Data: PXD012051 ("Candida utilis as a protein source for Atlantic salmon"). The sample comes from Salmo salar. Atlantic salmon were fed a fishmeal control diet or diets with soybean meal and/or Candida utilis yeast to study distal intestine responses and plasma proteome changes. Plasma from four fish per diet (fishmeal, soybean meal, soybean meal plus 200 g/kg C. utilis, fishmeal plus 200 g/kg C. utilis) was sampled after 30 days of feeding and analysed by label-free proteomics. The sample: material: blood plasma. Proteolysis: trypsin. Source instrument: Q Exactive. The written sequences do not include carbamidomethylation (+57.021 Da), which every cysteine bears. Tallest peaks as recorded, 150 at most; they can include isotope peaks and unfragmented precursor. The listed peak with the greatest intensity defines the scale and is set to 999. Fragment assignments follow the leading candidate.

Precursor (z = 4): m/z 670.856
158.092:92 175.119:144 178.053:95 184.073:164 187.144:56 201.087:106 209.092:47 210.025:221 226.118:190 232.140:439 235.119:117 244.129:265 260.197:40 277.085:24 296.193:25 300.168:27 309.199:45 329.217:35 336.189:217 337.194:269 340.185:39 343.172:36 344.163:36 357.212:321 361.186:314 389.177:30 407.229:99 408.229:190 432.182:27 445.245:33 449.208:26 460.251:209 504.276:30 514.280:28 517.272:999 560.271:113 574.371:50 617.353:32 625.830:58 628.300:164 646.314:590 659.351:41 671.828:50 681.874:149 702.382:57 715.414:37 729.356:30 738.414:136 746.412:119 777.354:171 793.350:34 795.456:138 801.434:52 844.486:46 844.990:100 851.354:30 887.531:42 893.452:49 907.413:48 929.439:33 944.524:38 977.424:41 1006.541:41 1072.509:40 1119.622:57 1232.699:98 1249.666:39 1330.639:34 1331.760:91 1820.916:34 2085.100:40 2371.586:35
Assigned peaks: 175.119 is y1 +R, 232.140 is y2 +G, 361.186 is y3 +E, 460.251 is y4 +V, 517.272 is y5 +G, 646.314 is y6 +E, 793.350 is y7 +M[Oxidation], 244.129 is b2 +DK, 357.212 is b3 +L, 702.382 is b6 +PTF, 1249.666 is b11, 681.874 is b12++ +L, 738.414 is b13++ +L, 844.486 is b15++ +LV, 944.524 is b17++ +AE, 158.092 is y1-NH3, 343.172 is y3-H2O, 628.300 is y6-H2O, 729.356 is y7-CH4SO, 226.118 is b2-H2O, 340.185 is b3-NH3, 329.217 is a3, 201.087 is int AE, 235.119 is int PH, 277.085 is int EM[Oxidation], 445.245 is int PTFV, 560.271 is int PTFVD, 574.371 is int PHLLL
Rank 1: DKLPTFVDVPHLLLVAEM[Oxidation]EGVEGR (confidence 0.99)
Modified residues: oxidation on M18; Source protein: Complement C4 (LOC106573398, A0ABM3EVL7); Measured neutral mass: 2679.395 Da; Order not fixed by the main ion series: D1-K2, P4-F6, V7-H11, L14-V15, A16-E17